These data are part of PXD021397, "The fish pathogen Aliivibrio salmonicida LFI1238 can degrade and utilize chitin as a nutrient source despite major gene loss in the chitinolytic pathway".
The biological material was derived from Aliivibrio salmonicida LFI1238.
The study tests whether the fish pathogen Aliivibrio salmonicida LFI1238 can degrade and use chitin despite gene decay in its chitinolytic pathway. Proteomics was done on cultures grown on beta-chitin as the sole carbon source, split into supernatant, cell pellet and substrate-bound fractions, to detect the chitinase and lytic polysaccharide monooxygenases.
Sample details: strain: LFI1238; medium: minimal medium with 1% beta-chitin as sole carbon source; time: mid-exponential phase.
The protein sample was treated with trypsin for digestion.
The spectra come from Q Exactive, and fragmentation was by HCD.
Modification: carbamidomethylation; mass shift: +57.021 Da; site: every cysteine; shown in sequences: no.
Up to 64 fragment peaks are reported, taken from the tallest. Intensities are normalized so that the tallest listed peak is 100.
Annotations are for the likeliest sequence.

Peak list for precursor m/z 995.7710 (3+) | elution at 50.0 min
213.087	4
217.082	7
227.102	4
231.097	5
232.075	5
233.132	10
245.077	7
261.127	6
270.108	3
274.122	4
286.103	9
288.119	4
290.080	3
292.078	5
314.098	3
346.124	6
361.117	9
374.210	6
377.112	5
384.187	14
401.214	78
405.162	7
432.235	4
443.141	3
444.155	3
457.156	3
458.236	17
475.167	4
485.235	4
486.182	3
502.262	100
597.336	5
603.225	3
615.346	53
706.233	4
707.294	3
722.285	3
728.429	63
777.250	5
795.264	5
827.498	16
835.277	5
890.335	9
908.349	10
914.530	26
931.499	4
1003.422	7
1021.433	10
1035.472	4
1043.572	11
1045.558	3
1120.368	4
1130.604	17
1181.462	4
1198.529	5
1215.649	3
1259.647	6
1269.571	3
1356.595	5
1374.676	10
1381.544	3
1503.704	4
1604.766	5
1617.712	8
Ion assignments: 502.262 -> y4, 401.214 -> y3, 728.429 -> y6, 615.346 -> y5, 914.530 -> y8, 1130.604 -> y10, 827.498 -> y7, 384.187 -> y3-NH3, 1043.572 -> y9, 908.349 -> b8, 1021.433 -> b9, 1374.676 -> y12, 361.117 -> int CAE, 890.335 -> b8-H2O, 405.162 -> int CML, 217.082 -> int SE, 245.077 -> int ED, 1003.422 -> b9-H2O, 346.124 -> int TED, 1259.647 -> y11, 232.075 -> int CA, 377.112 -> int SEC, 597.336 -> y5-H2O, 292.078 -> int CM, 795.264 -> b7, 231.097 -> int ET, 1604.766 -> y14, 777.250 -> b7-H2O, 288.119 -> b3, 1503.704 -> y13, 475.167 -> int ETED, 485.235 -> y4-NH3, 1181.462 -> b10, 227.102 -> int PE, 213.087 -> int ET-H2O, 274.122 -> int LC, 486.182 -> b5-H2O, 270.108 -> b3-H2O, 290.080 -> int EC, 1381.544 -> b12
Proposed peptides:
- GETSECMLLCAETEDESESVLLTPER (0.99)
Modified residues: only the fixed ones
Precursor error: -0.8 ppm
Matched intensity: 82%
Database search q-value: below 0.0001
Species: Aliivibrio salmonicida
Observed mass: 2984.291 Da